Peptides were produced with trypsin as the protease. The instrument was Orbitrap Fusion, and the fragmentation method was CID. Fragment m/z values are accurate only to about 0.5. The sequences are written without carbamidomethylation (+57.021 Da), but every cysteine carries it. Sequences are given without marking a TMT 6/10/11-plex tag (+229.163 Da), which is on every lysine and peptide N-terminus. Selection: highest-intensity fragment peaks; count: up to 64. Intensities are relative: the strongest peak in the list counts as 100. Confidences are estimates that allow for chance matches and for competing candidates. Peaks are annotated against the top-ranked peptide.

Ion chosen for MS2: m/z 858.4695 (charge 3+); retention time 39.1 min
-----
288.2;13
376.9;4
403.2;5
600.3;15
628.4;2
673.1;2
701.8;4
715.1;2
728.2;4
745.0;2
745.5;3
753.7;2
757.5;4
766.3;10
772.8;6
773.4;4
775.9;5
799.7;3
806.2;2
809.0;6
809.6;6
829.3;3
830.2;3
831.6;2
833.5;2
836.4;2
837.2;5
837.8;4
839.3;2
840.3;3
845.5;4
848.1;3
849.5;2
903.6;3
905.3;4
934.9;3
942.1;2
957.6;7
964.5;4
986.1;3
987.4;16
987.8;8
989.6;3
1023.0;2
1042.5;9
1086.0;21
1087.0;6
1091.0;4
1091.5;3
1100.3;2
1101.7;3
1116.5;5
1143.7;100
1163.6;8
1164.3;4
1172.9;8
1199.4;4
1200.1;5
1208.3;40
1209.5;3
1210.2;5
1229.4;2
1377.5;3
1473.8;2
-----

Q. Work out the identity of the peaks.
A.
- y2, 288.2
- y3, 403.2
- b4, 600.3
- y11^2, 772.8
- b15^2, 964.5
- y16^2, 987.4
- b17^2, 1086.0
- y18^2, 1101.7
- b18^2, 1143.7
- b19^2, 1200.1
- y10, 1473.8

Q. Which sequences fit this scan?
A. AALDAGATEAEMKPIQDDIR
Reliability: firm

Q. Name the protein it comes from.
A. Cytochrome c-552 (nrfA, P0ABL0), residues 356 to 375.

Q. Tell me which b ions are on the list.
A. b4, b15, b17, b18 and b19.

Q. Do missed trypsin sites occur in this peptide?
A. Zero.

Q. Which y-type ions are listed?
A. y2, y3, y10, y11, y16 and y18.